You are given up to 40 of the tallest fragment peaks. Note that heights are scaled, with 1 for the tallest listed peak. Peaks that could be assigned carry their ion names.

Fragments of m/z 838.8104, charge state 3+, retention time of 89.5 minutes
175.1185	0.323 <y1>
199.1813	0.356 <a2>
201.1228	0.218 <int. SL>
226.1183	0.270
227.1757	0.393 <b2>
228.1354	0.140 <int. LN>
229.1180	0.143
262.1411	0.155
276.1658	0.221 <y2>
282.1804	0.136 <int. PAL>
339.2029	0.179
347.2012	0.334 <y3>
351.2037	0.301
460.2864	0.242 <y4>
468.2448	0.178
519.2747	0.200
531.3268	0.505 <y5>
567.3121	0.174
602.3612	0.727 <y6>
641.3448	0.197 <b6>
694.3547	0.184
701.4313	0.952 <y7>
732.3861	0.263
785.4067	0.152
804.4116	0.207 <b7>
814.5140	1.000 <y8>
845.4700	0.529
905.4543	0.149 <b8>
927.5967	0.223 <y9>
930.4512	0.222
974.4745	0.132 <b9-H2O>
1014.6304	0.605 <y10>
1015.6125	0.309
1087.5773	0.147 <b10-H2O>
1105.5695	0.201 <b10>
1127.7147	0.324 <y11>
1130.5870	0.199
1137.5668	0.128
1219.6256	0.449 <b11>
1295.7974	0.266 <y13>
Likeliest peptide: LLVDAEYTSLNPALSLLVAALATR (99%)
Monoisotopic mass: 2513.4105 Da
Mass error: -0.4 ppm
Matched intensity: 70%
Bonds covered: 17 of 23
Protein: Hydroxyproline dehydrogenase (PRODH2, A6QQ74)
Protein positions: 235-258
Residues whose order the peaks leave open: V3-E6, S9-L10, P12-A13

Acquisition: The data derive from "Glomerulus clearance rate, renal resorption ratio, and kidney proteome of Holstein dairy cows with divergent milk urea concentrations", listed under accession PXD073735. Sampled organism(s): Bos taurus. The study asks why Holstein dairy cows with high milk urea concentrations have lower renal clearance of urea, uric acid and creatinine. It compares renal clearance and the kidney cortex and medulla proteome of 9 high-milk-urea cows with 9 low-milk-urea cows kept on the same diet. The sample: strain: German Holstein; material: kidney cortex and medulla; medium: total mixed ration, 15% crude protein. Proteins were cut into peptides with trypsin. Spectrometer: Q Exactive HF.